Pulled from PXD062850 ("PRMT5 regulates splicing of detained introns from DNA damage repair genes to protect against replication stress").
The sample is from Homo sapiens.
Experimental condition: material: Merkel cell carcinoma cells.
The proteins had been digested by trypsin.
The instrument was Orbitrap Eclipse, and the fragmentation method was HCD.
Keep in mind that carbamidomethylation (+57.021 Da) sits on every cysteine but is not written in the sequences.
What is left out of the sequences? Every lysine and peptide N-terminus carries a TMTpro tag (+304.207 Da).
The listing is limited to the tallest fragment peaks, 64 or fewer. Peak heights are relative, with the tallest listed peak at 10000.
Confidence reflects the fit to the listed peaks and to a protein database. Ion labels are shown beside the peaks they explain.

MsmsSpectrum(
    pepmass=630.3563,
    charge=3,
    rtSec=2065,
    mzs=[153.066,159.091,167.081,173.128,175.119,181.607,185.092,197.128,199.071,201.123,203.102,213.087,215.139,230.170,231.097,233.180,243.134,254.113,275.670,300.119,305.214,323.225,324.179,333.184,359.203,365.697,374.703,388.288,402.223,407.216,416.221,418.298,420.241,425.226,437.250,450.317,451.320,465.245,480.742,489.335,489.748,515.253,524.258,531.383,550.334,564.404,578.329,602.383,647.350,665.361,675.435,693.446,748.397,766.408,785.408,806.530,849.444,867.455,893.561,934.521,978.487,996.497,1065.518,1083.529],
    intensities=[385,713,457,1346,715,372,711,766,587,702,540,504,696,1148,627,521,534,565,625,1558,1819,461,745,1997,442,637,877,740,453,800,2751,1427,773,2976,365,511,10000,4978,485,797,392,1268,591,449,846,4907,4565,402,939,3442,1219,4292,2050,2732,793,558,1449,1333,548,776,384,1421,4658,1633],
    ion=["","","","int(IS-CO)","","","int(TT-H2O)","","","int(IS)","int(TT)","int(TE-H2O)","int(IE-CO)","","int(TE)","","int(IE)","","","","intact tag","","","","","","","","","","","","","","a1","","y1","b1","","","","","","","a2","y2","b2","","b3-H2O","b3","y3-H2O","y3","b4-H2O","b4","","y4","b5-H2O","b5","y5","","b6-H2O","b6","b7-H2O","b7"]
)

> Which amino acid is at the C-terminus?
It is lysine (K).

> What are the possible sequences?
CISTTESIEIK - 99%

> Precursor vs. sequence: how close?
The error is -0.1 ppm relative to the theoretical m/z of 630.3564.